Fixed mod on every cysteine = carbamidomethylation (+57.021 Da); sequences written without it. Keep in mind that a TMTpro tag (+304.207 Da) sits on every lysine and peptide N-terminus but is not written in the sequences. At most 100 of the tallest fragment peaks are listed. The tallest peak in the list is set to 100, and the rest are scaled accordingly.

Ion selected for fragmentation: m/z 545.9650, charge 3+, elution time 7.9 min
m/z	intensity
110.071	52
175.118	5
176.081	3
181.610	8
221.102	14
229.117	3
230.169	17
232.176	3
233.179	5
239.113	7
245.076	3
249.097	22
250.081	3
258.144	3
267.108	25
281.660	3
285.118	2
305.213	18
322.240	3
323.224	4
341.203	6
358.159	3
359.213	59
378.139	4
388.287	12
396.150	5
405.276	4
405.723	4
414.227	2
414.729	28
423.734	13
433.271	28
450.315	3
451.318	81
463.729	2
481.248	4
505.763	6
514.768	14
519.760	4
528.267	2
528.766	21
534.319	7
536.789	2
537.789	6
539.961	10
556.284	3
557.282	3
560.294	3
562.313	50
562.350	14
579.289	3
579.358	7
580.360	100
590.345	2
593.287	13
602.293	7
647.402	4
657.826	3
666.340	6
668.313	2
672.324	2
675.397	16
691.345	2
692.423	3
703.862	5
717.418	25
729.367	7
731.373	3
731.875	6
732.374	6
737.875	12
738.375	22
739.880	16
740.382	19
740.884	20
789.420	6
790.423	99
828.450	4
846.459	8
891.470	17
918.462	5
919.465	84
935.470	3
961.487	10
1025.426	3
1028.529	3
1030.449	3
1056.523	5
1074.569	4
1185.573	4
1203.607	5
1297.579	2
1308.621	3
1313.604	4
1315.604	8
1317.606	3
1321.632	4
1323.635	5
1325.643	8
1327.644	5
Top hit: QELDEHEK
Reliability: 99%
PTMs: only the fixed ones
Molecular formula: C58[13C]14H116N14[15N]4O24
Error: -1.8 ppm
Explained intensity: 71%
Bonds covered: 7 of 7
Protein: Structural maintenance of chromosomes flexible hinge domain-containing protein 1 (SMCHD1, A6NHR9)
Residues: 1943-1950
Peak identities: immonium H = 110.071 | internal LD = 229.117 | internal EH-CO = 239.113 | internal DE = 245.076 | internal EH-H2O = 249.097 | internal EH = 267.108 | tag ion = 305.213 | internal ELD = 358.159 | y3++ = 359.213 | internal EHE-H2O = 378.139 | internal EHE = 396.150 | a1 = 405.276 | y4-H2O++ = 414.729 | y4++ = 423.734 | b1 = 433.271 | y1 = 451.318 | y5++ = 481.248 | b6-H2O++ = 519.760 | b6++ = 528.766 | a2 = 534.319 | y6++ = 537.789 | p-H2O+++ = 539.961 | b2 = 562.313 | y2-H2O = 562.350 | y2 = 580.360 | b7++ = 593.287 | a3 = 647.402 | b3 = 675.397 | y3 = 717.418 | b4 = 790.423 | y4-H2O = 828.450 | y4 = 846.459 | a5 = 891.470 | b5 = 919.465 | y5 = 961.487 | a6 = 1028.529 | b6 = 1056.523 | y6 = 1074.569 | b7 = 1185.573 | y7 = 1203.607

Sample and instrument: Organism(s): Homo sapiens. The sample: material: Merkel cell carcinoma cells. The digesting enzyme was trypsin. Fragment spectra were generated by HCD and measured on Orbitrap Eclipse.